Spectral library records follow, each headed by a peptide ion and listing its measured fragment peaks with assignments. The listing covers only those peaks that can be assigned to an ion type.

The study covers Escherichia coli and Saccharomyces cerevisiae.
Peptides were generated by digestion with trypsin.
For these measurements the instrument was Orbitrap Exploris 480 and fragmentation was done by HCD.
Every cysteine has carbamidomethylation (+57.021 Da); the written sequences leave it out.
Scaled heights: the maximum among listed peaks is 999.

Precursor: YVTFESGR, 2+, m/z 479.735
[
795.397(90) [y7]
696.330(999) [y6]
595.284(231) [y5]
448.215(143) [y4]
319.173(170) [y3]
302.144(74) [y3-NH3]
263.139(186) [b2]
249.123(46) [int TF]
235.144(851) [a2]
221.128(102) [int TF-CO]
175.119(91) [y1]
158.093(47) [y1-NH3]
136.076(917) [Imm-Y]
]
Probability correct: 0.99

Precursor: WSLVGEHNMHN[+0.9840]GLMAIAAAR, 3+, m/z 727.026
[
1370.668(106) [y13]
1256.631(114) [y12]
1125.581(294) [y11]
996.986(295) [y19^2+]
988.522(638) [y10]
953.472(222) [y18^2+]
897.432(395) [y17^2+ 13C]
896.932(326) [y17^2+]
888.424(82) [y17-NH3^2+]
873.497(558) [y9]
847.398(546) [y16^2+]
838.889(144) [y16-NH3^2+]
754.368(220) [y14^2+]
721.679(125) [precursor-NH3^3+ 13C]
721.341(77) [precursor-NH3^3+]
703.391(254) [y7]
572.351(268) [y6]
563.294(72) [y11^2+]
501.314(155) [y5]
388.230(204) [y4]
387.203(79) [b3]
369.192(387) [b3-H2O]
274.118(312) [b2]
256.107(288) [b2-H2O]
246.124(95) [a2]
201.123(99) [int SL]
175.118(149) [y1]
159.092(999) [Imm-W]
]
Probability correct: 0.90